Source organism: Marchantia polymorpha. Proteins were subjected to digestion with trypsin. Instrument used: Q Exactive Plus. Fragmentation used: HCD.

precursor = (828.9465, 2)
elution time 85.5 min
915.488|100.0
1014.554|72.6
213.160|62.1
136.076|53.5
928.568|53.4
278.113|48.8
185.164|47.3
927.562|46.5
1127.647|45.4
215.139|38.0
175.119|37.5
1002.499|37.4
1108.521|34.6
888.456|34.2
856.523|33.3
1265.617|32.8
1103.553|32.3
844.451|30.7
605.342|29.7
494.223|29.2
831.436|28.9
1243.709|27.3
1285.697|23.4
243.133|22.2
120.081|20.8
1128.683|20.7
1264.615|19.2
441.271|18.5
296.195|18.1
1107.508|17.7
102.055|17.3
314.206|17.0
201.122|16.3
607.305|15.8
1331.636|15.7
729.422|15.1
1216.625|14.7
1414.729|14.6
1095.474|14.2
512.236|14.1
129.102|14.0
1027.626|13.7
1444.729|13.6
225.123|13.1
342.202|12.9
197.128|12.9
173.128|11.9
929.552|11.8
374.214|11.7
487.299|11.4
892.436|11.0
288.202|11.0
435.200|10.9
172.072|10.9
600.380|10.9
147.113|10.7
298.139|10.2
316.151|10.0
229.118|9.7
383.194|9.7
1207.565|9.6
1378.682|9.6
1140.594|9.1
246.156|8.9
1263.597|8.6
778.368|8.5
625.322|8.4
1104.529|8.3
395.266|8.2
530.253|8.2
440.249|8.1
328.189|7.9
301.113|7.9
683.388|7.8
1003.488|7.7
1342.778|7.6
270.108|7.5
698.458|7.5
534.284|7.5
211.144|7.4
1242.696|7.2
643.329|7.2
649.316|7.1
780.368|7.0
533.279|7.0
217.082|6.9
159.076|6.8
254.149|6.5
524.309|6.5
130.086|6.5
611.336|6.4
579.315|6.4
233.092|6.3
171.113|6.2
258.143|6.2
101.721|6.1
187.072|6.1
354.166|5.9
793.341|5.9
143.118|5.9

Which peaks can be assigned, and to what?
175.119: y1; 246.156: y2; 374.214: y3; 487.299: y4; 600.380: y5; 729.422: y6; 844.451: y7; 915.488: y8; 1014.554: y9; 1127.647: y10; 1285.697: y12; 243.133: b2; 643.329: b6; 225.123: b2-H2O; 354.166: b3-H2O; 512.236: b5-H2O; 625.322: b6-H2O; 102.055: a1; 215.139: a2; 296.195: TLV-H2O internal; 314.206: TLV internal

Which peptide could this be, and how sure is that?
ELEGTLVADEIIQAR [very high]

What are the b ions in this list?
b2 and b6.

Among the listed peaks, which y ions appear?
y1, y2, y3, y4, y5, y6, y7, y8, y9, y10 and y12.